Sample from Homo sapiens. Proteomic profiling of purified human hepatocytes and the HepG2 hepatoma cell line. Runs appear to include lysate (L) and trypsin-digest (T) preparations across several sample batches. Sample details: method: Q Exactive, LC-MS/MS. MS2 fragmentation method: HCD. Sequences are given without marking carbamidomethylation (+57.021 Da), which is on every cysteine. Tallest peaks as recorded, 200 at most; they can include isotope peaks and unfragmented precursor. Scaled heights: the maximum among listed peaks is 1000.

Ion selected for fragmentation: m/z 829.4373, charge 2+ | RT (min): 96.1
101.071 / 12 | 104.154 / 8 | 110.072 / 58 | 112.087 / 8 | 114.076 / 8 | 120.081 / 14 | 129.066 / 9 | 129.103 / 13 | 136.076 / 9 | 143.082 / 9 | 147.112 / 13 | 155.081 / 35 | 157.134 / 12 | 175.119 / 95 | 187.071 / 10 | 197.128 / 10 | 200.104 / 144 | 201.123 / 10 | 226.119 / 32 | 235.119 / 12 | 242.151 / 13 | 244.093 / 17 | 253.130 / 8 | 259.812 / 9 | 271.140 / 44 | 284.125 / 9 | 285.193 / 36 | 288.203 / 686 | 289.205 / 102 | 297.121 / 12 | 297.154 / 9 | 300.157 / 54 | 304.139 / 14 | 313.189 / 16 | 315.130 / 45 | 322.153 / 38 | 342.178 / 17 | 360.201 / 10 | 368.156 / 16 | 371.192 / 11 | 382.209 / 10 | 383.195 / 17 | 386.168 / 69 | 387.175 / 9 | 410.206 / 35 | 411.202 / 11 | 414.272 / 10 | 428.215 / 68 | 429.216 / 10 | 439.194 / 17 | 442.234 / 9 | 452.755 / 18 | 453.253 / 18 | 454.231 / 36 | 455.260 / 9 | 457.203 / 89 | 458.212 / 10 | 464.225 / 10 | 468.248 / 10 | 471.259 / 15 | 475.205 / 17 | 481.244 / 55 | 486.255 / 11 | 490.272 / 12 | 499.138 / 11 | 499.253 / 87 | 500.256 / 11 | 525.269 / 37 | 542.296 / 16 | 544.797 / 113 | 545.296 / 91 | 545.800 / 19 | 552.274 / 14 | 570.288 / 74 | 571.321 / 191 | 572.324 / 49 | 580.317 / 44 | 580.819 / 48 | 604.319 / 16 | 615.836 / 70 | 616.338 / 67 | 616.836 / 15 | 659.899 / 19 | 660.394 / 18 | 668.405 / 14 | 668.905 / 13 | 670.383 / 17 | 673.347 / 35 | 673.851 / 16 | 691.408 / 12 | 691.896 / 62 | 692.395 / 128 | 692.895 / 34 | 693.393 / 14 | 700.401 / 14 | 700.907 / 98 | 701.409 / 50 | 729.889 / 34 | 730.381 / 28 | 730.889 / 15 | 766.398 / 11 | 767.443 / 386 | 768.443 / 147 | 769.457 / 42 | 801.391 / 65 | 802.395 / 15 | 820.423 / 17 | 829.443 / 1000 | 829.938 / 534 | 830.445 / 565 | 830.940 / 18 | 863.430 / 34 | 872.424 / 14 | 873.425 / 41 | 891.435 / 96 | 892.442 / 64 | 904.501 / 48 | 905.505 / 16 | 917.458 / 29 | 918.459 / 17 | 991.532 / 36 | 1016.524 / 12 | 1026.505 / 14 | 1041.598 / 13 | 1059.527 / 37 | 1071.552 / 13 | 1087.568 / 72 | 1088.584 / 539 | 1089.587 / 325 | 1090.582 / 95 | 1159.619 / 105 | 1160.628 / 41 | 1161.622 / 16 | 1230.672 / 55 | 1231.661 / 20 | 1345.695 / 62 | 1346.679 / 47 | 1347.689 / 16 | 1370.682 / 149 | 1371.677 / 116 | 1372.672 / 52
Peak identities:
175.119: y1
288.203: y2
571.321: y5
670.383: y6
767.443: y7
904.501: y8
452.755: y8 2+
991.532: y9
1088.584: y10
544.797: y10 2+
1159.619: y11
580.317: y11 2+
1230.672: y12
615.836: y12 2+
1345.695: y13
673.347: y13 2+
729.889: y14 2+
129.066: b2
200.104: b3
313.189: b4
428.215: b5
499.253: b6
570.288: b7
891.435: b10
1087.568: b12
1370.682: b15
1071.552: y10-NH3
410.206: b5-H2O
481.244: b6-H2O
552.274: b7-H2O
873.425: b10-H2O
101.071: a2
285.193: a4
471.259: a6
542.296: a7
820.423: prec-H2O 2+
829.443: prec 2+
143.082: AA internal
187.071: DA internal
197.128: PV internal
235.119: HP internal
284.125: PAD internal
300.157: ALD internal
304.139: PSH-H2O internal
322.153: PSH internal
371.192: AALD internal
383.195: VPAD internal
110.072: imm(H)
112.087: imm(R-NH3)
289.205: y2 M+1
429.216: b5 M+1
453.253: y8 2+ M+1
500.256: b6 M+1
545.296: y10 2+ M+1
545.800: y10 2+ M+2
572.324: y5 M+1
580.819: y11 2+ M+1
616.338: y12 2+ M+1
616.836: y12 2+ M+2
673.851: y13 2+ M+1
768.443: y7 M+1
829.938: prec 2+ M+1
830.445: prec 2+ M+2
830.940: prec 2+ M+3
892.442: b10 M+1
905.505: y8 M+1
1089.587: y10 M+1
1090.582: y10 M+2
1160.628: y11 M+1
1161.622: y11 M+2
1371.677: b15 M+1
1372.672: b15 M+2
Suggested sequence: GAALDAAPSHPVPADLR, high
Chemical formula: C72H116N22O23; Calculated mass: 1656.8584 Da; Protein match: Long-chain fatty acid transport protein 5 (SLC27A5, Q9Y2P5); Position in protein: 265-281; Protein's organism: Homo sapiens